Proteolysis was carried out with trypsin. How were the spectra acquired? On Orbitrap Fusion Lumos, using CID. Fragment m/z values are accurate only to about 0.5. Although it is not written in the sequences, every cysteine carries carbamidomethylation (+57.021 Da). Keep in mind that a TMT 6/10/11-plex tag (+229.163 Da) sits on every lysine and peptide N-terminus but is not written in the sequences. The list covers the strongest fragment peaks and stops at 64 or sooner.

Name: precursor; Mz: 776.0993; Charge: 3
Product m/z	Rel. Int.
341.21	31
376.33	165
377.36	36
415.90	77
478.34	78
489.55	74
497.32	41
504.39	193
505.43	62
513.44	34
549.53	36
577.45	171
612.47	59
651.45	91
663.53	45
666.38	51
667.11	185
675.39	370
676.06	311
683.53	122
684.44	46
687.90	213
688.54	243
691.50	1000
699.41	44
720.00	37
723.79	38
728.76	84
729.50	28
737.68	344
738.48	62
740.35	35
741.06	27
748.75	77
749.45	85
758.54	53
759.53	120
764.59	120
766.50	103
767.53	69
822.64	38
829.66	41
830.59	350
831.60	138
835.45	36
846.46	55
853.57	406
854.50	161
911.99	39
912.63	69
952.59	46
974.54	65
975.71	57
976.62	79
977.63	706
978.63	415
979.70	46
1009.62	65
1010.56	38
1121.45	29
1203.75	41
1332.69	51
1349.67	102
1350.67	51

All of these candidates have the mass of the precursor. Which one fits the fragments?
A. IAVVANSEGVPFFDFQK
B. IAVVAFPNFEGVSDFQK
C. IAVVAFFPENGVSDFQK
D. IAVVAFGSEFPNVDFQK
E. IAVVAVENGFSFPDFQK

Choose C, IAVVAFFPENGVSDFQK. b and y ions matched in the spectrum: 8 for A, 14 for B, 17 for C, 13 for D and 12 for E.

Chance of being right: 99%
Fragment matches: 376.33 -> y1, 377.36 -> y1 13C, 504.39 -> y2, 513.44 -> b3, 612.47 -> b4, 651.45 -> y3, 675.39 -> y10++, 683.53 -> b5, 684.44 -> b5 13C, 687.90 -> b11++, 728.76 -> b12-H2O++, 737.68 -> b12++, 766.50 -> y4, 822.64 -> y12++, 830.59 -> b6, 831.60 -> b6 13C, 835.45 -> y5-H2O, 853.57 -> y5, 854.50 -> y5 13C, 911.99 -> b15++, 952.59 -> y6, 977.63 -> b7, 978.63 -> b7 13C, 1009.62 -> y7, 1010.56 -> y7 13C, 1203.75 -> b9, 1332.69 -> y10-NH3, 1349.67 -> y10, 1350.67 -> y10 13C